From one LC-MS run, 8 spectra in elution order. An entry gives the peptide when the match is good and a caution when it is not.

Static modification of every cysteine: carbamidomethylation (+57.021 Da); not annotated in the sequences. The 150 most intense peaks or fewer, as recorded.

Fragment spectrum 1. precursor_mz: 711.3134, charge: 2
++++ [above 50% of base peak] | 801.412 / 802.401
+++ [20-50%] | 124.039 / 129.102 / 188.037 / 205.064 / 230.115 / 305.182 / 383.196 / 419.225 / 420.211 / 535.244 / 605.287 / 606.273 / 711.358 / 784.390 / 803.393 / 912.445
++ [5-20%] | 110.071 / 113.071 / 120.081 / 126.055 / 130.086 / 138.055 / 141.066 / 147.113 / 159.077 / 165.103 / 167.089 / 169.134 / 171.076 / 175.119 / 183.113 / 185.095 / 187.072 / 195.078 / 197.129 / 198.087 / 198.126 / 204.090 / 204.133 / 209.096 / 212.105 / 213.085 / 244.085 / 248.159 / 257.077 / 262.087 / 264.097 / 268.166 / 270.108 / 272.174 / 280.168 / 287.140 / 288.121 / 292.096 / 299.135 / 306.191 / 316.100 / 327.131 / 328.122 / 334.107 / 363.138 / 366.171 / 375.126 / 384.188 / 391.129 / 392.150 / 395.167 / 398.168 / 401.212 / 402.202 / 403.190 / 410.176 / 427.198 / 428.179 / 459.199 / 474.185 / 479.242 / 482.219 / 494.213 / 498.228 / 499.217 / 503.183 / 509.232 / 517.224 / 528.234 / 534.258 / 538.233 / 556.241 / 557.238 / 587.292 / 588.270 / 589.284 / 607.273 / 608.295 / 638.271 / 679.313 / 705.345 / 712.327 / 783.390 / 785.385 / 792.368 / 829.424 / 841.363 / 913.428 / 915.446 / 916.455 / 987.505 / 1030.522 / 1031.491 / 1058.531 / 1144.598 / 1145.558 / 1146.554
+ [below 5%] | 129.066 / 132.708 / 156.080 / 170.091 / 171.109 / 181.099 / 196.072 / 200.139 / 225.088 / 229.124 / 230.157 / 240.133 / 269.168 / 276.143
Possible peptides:
* GM(+15.99)GETQPVADN(+0.98)GTK (confidence 90%)
Intensity explained: 40%; Observed mass: 1420.612 Da
Assignments:
m/z 129.102: y1-H2O
m/z 130.086: y1-NH3
m/z 141.066: b2-CH4SO
m/z 147.113: y1
m/z 198.087: b3-CH4SO
m/z 205.064: b2
m/z 248.159: y2
m/z 262.087: b3
m/z 268.166: int. PVA
m/z 269.168: int. PVA M+1
m/z 270.108: int. GET-H2O
m/z 288.121: int. GET
m/z 305.182: y3
m/z 327.131: b4-CH4SO
m/z 334.107: int. M(+15.99)GE
m/z 383.196: int. PVAD
m/z 391.129: b4
m/z 402.202: y4-H2O
m/z 403.190: y4-NH3
m/z 420.211: y4
m/z 428.179: b5-CH4SO
m/z 517.224: y5-H2O
m/z 535.244: y5
m/z 556.241: b6-CH4SO
m/z 588.270: y6-H2O
m/z 606.273: y6
m/z 607.273: y6 M+1
m/z 679.313: precursor-CH4SO²⁺
m/z 705.345: y7
m/z 784.390: y8-H2O
m/z 802.401: y8
m/z 912.445: y9-H2O
m/z 913.428: y9-NH3
m/z 1031.491: y10

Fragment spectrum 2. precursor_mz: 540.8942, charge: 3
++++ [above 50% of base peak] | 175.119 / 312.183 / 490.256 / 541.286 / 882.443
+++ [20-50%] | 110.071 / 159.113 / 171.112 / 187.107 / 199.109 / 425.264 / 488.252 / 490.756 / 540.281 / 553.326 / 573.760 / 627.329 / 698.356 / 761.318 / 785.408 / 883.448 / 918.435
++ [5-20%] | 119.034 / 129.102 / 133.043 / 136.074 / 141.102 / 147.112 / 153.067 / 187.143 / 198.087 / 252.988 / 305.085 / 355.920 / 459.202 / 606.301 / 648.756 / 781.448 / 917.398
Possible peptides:
* VSGCANDCM(+15.99)NAIHR (confidence 80%)
Observed mass: 1619.661 Da
Assignments:
m/z 110.071: H immonium
m/z 133.043: C(cam) immonium
m/z 159.113: a2
m/z 175.119: y1
m/z 187.107: b2
m/z 312.183: y2
m/z 425.264: y3
m/z 459.202: y7²⁺
m/z 761.318: y13²⁺
m/z 917.398: y7

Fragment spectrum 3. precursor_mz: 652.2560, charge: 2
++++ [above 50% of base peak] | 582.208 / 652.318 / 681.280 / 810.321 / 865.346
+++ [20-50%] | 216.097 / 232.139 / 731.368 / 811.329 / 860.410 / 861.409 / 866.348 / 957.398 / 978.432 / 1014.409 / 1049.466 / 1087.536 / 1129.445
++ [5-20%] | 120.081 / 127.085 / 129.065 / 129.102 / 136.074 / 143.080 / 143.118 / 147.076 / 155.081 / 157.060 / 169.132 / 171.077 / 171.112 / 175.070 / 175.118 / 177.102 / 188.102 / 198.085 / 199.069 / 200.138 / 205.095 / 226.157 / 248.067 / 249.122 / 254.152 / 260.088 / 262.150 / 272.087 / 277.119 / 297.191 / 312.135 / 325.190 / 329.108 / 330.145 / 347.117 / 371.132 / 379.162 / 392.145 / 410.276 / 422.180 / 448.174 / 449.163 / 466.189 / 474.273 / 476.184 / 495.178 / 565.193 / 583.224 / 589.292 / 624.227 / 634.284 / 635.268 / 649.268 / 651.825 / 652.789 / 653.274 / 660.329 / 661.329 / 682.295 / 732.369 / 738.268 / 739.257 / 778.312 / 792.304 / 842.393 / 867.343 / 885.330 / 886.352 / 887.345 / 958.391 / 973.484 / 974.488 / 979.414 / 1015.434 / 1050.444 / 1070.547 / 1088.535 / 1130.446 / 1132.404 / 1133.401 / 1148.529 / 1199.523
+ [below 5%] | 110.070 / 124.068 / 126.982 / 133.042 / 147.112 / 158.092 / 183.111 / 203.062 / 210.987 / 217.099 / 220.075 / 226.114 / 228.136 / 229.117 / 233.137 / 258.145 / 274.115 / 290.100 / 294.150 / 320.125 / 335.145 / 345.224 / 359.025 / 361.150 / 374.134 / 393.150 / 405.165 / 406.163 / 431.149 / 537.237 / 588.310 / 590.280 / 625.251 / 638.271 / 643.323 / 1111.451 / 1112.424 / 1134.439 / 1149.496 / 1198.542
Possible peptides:
* GISCFNECCR via the M+1 peak (confidence 90%)
Intensity explained: 9%; Observed mass: 1302.497 Da (M+1 peak)
Assignments:
m/z 120.081: F immonium
m/z 133.042: C(cam) immonium
m/z 143.118: a2
m/z 158.092: y1-NH3
m/z 171.112: b2
m/z 175.118: y1
m/z 258.145: b3
m/z 335.145: y2
m/z 495.178: y3
m/z 624.227: y4
m/z 738.268: y5
m/z 885.330: y6
m/z 1132.404: y8
m/z 1133.401: y8 M+1

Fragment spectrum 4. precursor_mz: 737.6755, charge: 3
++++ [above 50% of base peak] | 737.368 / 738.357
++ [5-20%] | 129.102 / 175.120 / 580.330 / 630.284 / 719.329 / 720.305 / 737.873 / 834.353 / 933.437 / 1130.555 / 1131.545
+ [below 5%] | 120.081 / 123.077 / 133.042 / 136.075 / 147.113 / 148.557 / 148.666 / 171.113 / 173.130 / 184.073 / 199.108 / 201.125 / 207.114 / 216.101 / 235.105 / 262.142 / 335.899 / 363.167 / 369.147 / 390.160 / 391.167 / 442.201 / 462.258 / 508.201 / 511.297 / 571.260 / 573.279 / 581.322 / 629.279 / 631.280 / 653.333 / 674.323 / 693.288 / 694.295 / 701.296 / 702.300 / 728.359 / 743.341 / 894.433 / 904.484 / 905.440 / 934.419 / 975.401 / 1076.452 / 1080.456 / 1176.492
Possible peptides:
* DRDSVTCVM(+15.99)PESQQVSIDK via the M+1 peak (confidence 90%)
Intensity explained: 13%; Observed mass: 2210.005 Da (M+1 peak)
Assignments:
m/z 147.113: y1
m/z 262.142: y2
m/z 369.147: b3-H2O
m/z 462.258: y4
m/z 573.279: b5
m/z 674.323: b6
m/z 834.353: b7
m/z 904.484: y8
m/z 933.437: b8
m/z 1080.456: b9
m/z 1130.555: y10

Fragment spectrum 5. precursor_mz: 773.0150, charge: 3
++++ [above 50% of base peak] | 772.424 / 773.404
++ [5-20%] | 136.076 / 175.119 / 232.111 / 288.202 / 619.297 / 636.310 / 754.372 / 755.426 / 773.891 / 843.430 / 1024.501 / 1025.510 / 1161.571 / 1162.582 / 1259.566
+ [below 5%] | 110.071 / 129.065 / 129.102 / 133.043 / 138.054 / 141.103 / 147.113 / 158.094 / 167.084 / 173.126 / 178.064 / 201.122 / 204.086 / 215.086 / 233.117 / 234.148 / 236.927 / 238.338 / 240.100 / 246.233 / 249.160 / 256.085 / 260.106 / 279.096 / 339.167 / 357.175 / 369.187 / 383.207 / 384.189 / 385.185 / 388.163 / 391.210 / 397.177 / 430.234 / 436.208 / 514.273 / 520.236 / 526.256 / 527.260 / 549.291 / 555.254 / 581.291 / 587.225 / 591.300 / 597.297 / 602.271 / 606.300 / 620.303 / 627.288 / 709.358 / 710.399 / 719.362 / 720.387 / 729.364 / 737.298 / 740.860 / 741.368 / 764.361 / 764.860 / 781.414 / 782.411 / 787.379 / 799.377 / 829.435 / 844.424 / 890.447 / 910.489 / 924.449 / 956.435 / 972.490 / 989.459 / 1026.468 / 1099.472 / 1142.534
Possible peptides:
* NNPHGVPLCQTGNEYSISDSK (confidence 90%)
Intensity explained: 18%; Observed mass: 2316.023 Da
Assignments:
m/z 110.071: H immonium
m/z 129.102: y1-H2O
m/z 133.043: C(cam) immonium
m/z 136.076: Y immonium
m/z 147.113: y1
m/z 232.111: b4²⁺
m/z 234.148: y2
m/z 436.208: y4
m/z 520.236: b5
m/z 549.291: y5
m/z 591.300: a6
m/z 602.271: b6-NH3
m/z 619.297: b6
m/z 620.303: b6 M+1
m/z 636.310: y6
m/z 799.377: y7
m/z 829.435: b8
m/z 989.459: b9
m/z 1099.472: y10

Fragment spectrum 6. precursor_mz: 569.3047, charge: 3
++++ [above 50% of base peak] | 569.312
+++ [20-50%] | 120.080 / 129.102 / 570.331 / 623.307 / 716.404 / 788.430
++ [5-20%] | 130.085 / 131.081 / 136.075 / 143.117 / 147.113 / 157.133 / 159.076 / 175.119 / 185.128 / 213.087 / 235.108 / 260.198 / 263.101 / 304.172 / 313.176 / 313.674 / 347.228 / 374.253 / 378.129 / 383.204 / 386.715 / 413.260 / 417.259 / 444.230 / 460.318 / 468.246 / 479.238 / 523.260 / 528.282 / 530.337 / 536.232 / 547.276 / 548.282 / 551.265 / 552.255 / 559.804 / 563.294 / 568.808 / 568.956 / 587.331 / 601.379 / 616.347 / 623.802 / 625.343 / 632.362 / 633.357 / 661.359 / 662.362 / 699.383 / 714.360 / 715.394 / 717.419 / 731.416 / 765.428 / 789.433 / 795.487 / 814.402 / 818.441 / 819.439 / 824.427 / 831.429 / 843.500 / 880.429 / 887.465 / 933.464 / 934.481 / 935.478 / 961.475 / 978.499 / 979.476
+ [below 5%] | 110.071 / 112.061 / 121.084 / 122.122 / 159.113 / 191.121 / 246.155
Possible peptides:
* RGAKPDFDSVGDLSLK via the M+1 peak (confidence 99%)
Intensity explained: 25%; Observed mass: 1704.892 Da (M+1 peak)
Assignments:
m/z 120.080: F immonium
m/z 121.084: F immonium M+1
m/z 129.102: y1-H2O
m/z 130.085: y1-NH3
m/z 147.113: y1
m/z 260.198: y2
m/z 304.172: b6-H2O²⁺
m/z 313.176: b6²⁺
m/z 347.228: y3
m/z 378.129: int. DFD
m/z 386.715: b7²⁺
m/z 413.260: b4
m/z 444.230: b8²⁺
m/z 460.318: y4
m/z 563.294: precursor-NH3³⁺
m/z 623.307: b12²⁺
m/z 625.343: b6
m/z 632.362: y6
m/z 714.360: b14-H2O²⁺
m/z 731.416: y7

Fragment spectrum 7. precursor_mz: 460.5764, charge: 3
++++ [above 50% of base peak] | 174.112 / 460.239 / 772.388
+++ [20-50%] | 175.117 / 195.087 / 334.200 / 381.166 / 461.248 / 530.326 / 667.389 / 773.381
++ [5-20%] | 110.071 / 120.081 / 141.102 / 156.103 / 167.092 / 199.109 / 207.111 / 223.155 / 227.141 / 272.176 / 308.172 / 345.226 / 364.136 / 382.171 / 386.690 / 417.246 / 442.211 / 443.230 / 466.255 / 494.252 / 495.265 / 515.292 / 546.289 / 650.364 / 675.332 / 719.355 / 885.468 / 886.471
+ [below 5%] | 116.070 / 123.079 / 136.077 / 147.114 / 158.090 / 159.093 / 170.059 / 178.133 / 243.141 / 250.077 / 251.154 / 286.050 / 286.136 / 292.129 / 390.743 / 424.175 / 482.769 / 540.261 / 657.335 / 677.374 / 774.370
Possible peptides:
* LWGHLPEEIER via the M+1 peak (confidence 99%)
Intensity explained: 43%; Observed mass: 1378.707 Da (M+1 peak)
Assignments:
m/z 110.071: H immonium
m/z 158.090: y1-NH3
m/z 159.093: W immonium
m/z 272.176: a2
m/z 308.172: int. GHL
m/z 381.166: int. WGH
m/z 382.171: int. WGH M+1
m/z 417.246: y3
m/z 460.239: precursor³⁺
m/z 466.255: a4
m/z 494.252: b4
m/z 546.289: y4
m/z 675.332: y5
m/z 772.388: y6
m/z 885.468: y7
m/z 886.471: y7 M+1

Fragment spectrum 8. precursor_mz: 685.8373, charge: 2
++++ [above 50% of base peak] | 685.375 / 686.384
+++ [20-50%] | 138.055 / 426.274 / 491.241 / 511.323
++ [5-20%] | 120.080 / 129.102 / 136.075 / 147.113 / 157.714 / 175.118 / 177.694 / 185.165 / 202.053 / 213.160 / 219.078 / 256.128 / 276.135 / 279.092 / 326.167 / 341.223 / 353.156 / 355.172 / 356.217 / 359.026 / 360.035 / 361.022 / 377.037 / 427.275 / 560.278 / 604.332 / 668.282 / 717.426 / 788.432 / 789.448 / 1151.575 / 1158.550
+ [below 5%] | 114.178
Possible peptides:
* AM(+15.99)TDFALIGEGTK via the M+1 peak (confidence 80%)
Observed mass: 1369.660 Da (M+1 peak)
Assignments:
m/z 120.080: F immonium
m/z 129.102: y1-H2O
m/z 147.113: y1
m/z 219.078: b2
m/z 256.128: b3-CH4SO
m/z 491.241: y5
m/z 604.332: y6
m/z 717.426: y7
m/z 1151.575: y11

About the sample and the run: Metaproteomic profiling of the symbiont-bearing trophosome of a methane-seep tubeworm, integrated with symbiont genome and holobiont transcriptome data, to study host-symbiont interdependence. Trophosome tissue from three individuals served as replicates; there are no experimental treatment groups. Trophosome proteins extracted, separated by SDS-PAGE, in-gel trypsin digested; LC-MS/MS on LTQ Orbitrap; Mascot search against host and symbiont databases, emPAI quantitation. Conditions of this sample: organism: Paraescarpia echinospica with endosymbiont; material: trophosome; setting: deep-sea cold seep. Peptides were produced with trypsin as the protease. MS/MS acquired on LTQ Orbitrap.